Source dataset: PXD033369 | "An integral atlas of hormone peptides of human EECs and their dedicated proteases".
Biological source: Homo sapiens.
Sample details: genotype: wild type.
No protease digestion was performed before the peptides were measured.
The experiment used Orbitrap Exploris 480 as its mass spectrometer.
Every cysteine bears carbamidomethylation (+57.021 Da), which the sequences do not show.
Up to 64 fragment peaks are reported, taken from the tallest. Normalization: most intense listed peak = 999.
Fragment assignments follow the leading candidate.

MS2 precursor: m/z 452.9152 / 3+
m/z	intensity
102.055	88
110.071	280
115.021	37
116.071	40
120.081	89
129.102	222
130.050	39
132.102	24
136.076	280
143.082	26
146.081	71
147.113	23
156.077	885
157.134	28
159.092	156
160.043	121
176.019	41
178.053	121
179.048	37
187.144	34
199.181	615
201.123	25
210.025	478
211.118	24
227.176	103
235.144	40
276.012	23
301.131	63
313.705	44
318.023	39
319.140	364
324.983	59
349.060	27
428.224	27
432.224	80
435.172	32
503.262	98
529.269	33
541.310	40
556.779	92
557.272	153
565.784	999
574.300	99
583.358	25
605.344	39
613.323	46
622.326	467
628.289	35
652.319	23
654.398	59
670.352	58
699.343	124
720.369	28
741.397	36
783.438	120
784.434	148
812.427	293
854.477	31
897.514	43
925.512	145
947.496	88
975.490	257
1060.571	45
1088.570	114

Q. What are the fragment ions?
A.
Imm-E: 102.06
Imm-H: 110.07
Imm-Y: 136.08
internal-AA: 143.08
y1: 156.08
a2: 199.18
b2: 227.18
y2-H2O: 301.13
y2: 319.14
internal-AREA: 428.22
y3: 432.22
y4: 503.26
y10-H2O^2: 556.78
y10-NH3^2: 557.27
y10^2: 565.78
y5: 574.30
b5: 583.36
y11-H2O^2: 613.32
y11^2: 622.33
b6: 654.40
b7: 783.44
b8: 854.48
a9: 897.51
b9: 925.51

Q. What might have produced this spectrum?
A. LIAREAEAAIYH
ID confidence: 0.99
Competing matches: -

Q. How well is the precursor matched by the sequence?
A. Referenced to the computed m/z of 452.9139, the error is +3.0 ppm.

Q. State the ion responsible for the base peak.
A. m/z 565.784 is due to y10^2, that is, the last 10 residues (AREAEAAIYH), charge 2+.